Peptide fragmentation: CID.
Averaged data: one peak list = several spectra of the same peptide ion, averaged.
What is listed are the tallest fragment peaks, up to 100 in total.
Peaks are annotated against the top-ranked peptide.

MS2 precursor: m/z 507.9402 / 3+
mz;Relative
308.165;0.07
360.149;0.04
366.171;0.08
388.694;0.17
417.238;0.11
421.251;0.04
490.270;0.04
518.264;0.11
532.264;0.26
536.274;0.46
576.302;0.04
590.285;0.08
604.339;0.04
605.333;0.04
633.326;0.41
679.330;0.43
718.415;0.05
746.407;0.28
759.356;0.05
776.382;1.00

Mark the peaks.
417.238 → y3 +IER
532.264 → y4 +D
679.330 → y5 +F
776.382 → y6 +P
388.694 → y6++
308.165 → b3 +AVH
421.251 → b4 +L
536.274 → b5 +D
633.326 → b6 +P
746.407 → b7 +L
759.356 → y6-NH3
518.264 → b5-H2O
605.333 → a6
718.415 → a7
360.149 → int PFD
366.171 → int HLD

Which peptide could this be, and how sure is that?
AVHLDPLPFDIER
Certainty: 0.99
Also possible: nothing close

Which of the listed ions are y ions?
y3, y4, y5 and y6.

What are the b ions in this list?
b3, b4, b5, b6 and b7.

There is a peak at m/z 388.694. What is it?
It is y6++ at m/z 388.694: the last 6 residues (PFDIER), charge 2+.